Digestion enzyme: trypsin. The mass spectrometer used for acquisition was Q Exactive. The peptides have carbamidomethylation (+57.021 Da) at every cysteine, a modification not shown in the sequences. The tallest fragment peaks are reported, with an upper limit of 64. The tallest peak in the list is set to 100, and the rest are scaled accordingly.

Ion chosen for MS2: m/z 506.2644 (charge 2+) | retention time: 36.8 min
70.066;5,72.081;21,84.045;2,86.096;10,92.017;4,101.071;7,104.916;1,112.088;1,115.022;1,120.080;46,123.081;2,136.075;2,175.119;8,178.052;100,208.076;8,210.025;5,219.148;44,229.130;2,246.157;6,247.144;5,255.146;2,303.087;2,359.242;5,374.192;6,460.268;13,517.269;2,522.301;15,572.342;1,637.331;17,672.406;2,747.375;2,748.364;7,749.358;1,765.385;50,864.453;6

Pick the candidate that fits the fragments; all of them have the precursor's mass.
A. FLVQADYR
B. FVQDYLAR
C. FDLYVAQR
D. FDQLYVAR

B fits best.

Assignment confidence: highly likely, 90%
Assignments: 765.385 y6+, 120.080 F immonium, 219.148 a2+, 72.081 V immonium, 637.331 y5+, 522.301 y4+, 86.096 L/I immonium, 175.119 y1+, 748.364 b6-H2O+, 101.071 Q immonium, 864.453 y7+, 246.157 y2+, 374.192 y6-H2O++, 359.242 y3+, 247.144 b2+, 136.075 Y immonium, 747.375 y6-H2O+, 84.045 Q-NH3 immonium, 229.130 b2-H2O+, 112.088 R-NH3 immonium, 749.358 b6-NH3+